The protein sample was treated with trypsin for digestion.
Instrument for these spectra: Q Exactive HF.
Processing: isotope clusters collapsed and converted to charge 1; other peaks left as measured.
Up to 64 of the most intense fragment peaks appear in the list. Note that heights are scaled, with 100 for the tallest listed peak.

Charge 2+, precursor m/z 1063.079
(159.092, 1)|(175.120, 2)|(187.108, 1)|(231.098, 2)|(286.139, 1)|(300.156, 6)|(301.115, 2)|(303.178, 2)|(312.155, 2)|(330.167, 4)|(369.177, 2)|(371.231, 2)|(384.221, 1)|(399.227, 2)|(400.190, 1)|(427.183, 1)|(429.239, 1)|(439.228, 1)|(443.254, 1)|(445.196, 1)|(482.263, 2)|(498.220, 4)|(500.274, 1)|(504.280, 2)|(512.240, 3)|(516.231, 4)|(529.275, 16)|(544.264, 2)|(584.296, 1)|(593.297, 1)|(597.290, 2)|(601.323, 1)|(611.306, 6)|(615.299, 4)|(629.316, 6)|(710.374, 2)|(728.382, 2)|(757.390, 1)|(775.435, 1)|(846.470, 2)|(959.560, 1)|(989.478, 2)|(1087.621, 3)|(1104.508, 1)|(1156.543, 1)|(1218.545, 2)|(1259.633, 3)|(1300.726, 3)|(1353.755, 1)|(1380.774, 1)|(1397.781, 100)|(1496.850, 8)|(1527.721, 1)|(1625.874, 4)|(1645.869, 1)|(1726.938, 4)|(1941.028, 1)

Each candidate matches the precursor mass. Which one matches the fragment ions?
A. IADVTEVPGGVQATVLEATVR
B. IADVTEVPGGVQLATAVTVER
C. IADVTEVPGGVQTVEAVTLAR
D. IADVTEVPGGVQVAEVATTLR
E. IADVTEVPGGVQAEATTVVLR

Option: B; peptide: IADVTEVPGGVQLATAVTVER. Match counts for b and y ions: 14 for A, 16 for B, 14 for C, 14 for D and 14 for E.

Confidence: 99%
Interpreted peaks:
  175.120 y1
  231.098 int(TE)
  286.139 int(ADV)
  300.156 b3
  312.155 int(VTE-H2O)
  330.167 int(VTE)
  371.231 a4
  399.227 b4
  429.239 int(VTEV)
  439.228 int(PGGVQ)
  445.196 int(DVTE)
  482.263 b5-H2O
  500.274 b5
  504.280 y4
  601.323 a6
  611.306 b6-H2O
  629.316 b6
  710.374 b7-H2O
  728.382 b7
  775.435 y7
  846.470 y8
  959.560 y9
  1087.621 y10
  1300.726 y13
  1397.781 y14
  1496.850 y15
  1726.938 y17
  1941.028 y19